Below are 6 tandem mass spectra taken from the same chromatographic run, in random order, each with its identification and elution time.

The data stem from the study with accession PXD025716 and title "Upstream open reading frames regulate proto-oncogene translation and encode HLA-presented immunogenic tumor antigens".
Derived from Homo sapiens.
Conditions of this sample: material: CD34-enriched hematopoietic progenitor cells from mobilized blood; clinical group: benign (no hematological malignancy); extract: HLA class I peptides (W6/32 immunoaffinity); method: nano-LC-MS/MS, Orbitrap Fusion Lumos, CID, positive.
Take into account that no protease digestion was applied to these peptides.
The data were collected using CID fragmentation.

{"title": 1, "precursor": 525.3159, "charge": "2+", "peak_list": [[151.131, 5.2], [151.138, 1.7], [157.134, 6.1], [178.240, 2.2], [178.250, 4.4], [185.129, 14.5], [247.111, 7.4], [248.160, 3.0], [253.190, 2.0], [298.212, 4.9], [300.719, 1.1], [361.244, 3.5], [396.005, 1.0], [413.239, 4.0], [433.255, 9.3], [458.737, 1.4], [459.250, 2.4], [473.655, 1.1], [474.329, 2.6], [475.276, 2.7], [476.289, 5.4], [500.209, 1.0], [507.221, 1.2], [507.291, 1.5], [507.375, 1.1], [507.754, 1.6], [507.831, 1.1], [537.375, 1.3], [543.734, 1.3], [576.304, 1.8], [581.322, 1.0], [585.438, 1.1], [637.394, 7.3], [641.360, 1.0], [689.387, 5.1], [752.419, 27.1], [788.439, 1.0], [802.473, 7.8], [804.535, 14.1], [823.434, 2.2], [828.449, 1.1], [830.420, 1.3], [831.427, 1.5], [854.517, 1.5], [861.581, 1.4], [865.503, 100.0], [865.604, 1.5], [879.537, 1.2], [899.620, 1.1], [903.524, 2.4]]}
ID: AILDYLITK
Certainty: 0.99
Ion assignments: a2+ (157.134); b2+ (185.129); y2+ (248.160); b3+ (298.212); y3+ (361.244); b4+ (413.239); y7++ (433.255); y4+ (474.329); b5+ (576.304); y5+ (637.394); b6+ (689.387); y6+ (752.419); b7+ (802.473); y7+ (865.503); b8+ (903.524)
Elution time: 63.6 minutes

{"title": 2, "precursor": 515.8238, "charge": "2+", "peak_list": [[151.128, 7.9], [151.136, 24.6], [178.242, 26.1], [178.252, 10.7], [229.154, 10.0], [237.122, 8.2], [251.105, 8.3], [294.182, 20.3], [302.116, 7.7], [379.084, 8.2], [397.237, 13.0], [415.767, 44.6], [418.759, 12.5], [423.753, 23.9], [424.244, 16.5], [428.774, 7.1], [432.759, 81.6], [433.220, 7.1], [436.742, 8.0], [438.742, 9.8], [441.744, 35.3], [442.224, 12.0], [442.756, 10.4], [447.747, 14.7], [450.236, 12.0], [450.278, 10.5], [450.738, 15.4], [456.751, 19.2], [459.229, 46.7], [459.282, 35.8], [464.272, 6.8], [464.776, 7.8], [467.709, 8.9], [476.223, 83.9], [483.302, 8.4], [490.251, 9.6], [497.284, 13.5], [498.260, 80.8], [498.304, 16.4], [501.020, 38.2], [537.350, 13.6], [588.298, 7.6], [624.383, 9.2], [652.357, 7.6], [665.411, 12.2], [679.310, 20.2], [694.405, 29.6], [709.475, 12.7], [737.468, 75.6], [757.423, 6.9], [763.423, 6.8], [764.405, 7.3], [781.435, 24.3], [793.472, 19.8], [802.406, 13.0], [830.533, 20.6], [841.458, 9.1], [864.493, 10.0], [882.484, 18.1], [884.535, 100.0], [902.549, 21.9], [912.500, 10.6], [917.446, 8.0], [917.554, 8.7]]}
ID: LSGPRLLFK
Certainty: 0.99
Ion assignments: y2+ (294.182); y7++ (415.767); y8-H2O++ (450.278); y8++ (459.282); b6+ (624.383); a7+ (709.475); b7+ (737.468); y7+ (830.533); b8+ (884.535); y8+ (917.554)
Elution time: 40.9 minutes

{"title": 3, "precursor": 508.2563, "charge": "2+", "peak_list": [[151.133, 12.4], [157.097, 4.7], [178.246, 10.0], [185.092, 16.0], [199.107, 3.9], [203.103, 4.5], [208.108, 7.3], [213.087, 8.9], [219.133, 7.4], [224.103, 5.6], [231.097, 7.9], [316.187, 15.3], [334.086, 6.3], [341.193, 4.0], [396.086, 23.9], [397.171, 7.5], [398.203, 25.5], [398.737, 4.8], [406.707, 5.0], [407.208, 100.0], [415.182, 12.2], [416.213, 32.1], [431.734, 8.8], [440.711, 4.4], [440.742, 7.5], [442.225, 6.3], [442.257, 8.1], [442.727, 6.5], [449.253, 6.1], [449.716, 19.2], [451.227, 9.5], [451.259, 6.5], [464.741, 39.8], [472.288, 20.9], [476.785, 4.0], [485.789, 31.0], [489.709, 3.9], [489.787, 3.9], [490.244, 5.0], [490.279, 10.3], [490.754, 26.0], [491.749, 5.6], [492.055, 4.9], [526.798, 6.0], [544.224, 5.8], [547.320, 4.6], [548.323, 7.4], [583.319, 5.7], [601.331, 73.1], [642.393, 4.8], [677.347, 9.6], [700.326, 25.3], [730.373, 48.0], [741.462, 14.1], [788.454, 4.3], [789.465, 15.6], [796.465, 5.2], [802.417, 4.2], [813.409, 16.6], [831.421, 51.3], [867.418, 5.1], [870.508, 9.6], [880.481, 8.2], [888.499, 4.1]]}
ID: SPTEERPTV
Certainty: 0.99
Ion assignments: a2+ (157.097); b2+ (185.092); internal PT (199.107); internal TE-CO (203.103); internal TE-H2O (213.087); y2+ (219.133); internal TE (231.097); y3+ (316.187); b4-H2O+ (397.171); y7-H2O++ (407.208); b4+ (415.182); y7++ (416.213); b8-H2O++ (440.711); b8++ (449.716); y8++ (464.741); y4+ (472.288); b5+ (544.224); y5-H2O+ (583.319); y5+ (601.331); b6+ (700.326); y6+ (730.373); y7-H2O+ (813.409); y7+ (831.421)
Elution time: 21.8 minutes

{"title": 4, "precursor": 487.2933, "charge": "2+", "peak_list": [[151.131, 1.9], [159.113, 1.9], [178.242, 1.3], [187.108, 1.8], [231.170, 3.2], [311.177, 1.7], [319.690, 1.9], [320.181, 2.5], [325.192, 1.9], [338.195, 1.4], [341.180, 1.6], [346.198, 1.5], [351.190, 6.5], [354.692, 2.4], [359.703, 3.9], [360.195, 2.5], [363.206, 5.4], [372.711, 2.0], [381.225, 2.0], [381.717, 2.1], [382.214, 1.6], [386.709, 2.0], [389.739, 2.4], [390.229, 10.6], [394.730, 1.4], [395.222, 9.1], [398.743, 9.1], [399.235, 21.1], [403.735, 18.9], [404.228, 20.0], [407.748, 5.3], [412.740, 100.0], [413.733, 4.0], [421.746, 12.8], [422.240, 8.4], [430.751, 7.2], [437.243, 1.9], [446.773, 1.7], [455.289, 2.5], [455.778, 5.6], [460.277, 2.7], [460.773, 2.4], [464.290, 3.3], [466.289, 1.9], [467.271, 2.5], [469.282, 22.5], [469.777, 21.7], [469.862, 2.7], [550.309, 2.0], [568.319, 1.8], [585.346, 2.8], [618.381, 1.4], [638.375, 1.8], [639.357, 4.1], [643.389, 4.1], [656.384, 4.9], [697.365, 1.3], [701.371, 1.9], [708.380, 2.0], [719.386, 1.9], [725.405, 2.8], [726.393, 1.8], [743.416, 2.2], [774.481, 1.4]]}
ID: QARKTASVL
Certainty: 0.99
Ion assignments: y2+ (231.170); b6-H2O++ (319.690); b6-NH3++ (320.181); b3-H2O+ (338.195); b7-H2O++ (363.206); b8-H2O++ (412.740); b8++ (421.746); b4-H2O+ (466.289); b4-NH3+ (467.271); b5-NH3+ (568.319); b5+ (585.346); y6+ (618.381); b6-H2O+ (638.375); b6-NH3+ (639.357); b6+ (656.384); b7-H2O+ (725.405); b7-NH3+ (726.393); b7+ (743.416); y7+ (774.481)
Elution time: 14.3 minutes

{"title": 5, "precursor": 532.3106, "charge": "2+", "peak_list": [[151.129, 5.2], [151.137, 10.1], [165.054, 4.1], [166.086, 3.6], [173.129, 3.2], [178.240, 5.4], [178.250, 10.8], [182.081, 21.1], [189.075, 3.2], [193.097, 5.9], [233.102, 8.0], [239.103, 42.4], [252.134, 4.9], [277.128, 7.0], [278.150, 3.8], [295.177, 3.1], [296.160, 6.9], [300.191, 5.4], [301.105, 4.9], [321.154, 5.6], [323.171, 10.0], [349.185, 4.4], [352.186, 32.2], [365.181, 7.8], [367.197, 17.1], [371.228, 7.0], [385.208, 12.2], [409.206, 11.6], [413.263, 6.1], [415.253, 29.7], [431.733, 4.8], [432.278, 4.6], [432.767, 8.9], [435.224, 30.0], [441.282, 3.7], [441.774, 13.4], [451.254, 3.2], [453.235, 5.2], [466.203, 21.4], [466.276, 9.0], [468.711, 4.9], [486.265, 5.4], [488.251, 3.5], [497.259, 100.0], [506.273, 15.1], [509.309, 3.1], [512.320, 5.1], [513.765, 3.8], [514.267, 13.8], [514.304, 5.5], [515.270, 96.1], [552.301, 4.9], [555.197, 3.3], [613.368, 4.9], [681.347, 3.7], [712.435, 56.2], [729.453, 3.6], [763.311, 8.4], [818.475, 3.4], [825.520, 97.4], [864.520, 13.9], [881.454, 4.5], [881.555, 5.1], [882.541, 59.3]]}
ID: RLLETVLGY
Certainty: 0.99
Ion assignments: y1+ (182.081); y2+ (239.103); y3+ (352.186); internal TVLG (371.228); b7++ (413.263); b8-H2O++ (432.767); b8++ (441.774); y4+ (451.254); b4+ (512.320); y5+ (552.301); b5+ (613.368); y6+ (681.347); b6+ (712.435); b7+ (825.520); b8+ (882.541)
Elution time: 58.8 minutes

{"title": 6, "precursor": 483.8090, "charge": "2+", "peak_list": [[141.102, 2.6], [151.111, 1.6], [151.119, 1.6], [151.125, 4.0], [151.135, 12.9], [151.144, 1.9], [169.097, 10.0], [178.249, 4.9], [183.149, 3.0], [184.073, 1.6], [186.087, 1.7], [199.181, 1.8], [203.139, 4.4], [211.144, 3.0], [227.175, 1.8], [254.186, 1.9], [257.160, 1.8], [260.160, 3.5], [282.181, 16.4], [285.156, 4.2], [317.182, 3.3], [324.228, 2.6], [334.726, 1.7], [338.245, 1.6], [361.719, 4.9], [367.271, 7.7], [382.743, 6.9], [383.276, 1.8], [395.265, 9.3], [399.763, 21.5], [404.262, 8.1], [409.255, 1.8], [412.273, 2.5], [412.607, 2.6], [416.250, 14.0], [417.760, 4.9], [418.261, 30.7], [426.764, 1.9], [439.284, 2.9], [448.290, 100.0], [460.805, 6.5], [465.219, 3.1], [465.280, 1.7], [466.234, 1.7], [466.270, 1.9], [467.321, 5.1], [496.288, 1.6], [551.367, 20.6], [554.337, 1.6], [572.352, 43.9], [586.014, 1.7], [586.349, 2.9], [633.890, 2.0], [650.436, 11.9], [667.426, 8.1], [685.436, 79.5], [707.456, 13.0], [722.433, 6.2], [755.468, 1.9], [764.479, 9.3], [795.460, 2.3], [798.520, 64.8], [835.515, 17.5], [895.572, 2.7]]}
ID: APIIRVGGAL
Certainty: 0.99
Ion assignments: a2+ (141.102); b2+ (169.097); internal PI-CO (183.149); internal GGA (186.087); internal II-CO (199.181); y2+ (203.139); internal PI (211.144); internal II (227.175); a3+ (254.186); y3+ (260.160); b3+ (282.181); internal VGGA (285.156); y4+ (317.182); internal PII (324.228); a4+ (367.271); b8++ (382.743); internal IIR (383.276); b4+ (395.265); y8++ (399.763); b9-H2O++ (409.255); y5+ (416.250); b9++ (418.261); y9++ (448.290); b5+ (551.367); y6+ (572.352); b6+ (650.436); y7+ (685.436); b7+ (707.456); b8+ (764.479); y8+ (798.520); b9+ (835.515); y9+ (895.572)
Elution time: 47.4 minutes